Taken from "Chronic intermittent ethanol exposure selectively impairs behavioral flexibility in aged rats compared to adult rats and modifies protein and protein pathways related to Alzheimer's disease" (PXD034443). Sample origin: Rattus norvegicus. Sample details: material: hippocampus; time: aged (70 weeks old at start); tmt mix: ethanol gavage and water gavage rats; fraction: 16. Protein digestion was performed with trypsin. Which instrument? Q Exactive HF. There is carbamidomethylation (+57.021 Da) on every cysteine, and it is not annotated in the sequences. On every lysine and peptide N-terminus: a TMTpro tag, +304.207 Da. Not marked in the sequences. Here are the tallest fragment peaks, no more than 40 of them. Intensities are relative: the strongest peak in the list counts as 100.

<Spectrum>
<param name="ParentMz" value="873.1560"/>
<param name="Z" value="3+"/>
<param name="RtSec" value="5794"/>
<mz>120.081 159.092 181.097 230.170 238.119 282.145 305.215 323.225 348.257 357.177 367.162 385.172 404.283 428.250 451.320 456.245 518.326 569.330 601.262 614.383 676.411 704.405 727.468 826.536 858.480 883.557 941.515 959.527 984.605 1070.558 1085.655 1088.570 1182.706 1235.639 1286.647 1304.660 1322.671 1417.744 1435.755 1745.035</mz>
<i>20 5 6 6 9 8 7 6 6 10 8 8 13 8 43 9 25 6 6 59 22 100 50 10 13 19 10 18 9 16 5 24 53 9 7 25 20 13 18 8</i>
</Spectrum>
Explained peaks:
451.320 y_1 +K
614.383 y_2 +Y
727.468 y_3 +L
826.536 y_4 +V
883.557 y_5 +G
984.605 y_6 +T
1085.655 y_7 +T
1182.706 y_8 +P
404.283 b_1 +V
518.326 b_2 +N
704.405 b_3 +W
858.480 b_5 +PG
959.527 b_6 +T
1088.570 b_7 +E
1235.639 b_8 +F
1322.671 b_9 +S
1435.755 b_10 +L
941.515 b_6-H2O
1070.558 b_7-H2O
1304.660 b_9-H2O
1417.744 b_10-H2O
676.411 a_3
357.177 internal PTTG
385.172 internal PGTE
456.245 internal PTTGV
569.330 internal PTTGVL
120.081 imm(F)
159.092 imm(W)
305.215 cleaved tag
Peptide candidates: {"VNWPGTEFSLPTTGVLYK": "99%"}
Precursor mass error: +0.5 ppm | Bonds covered: 16 of 17 | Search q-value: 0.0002 | Protein match: Endoplasmic reticulum lectin (Erlec1, A6JQD3) | Protein positions: 45-62 | Observed mass: 2616.446 Da | Order not shown by the fragments: P4-G5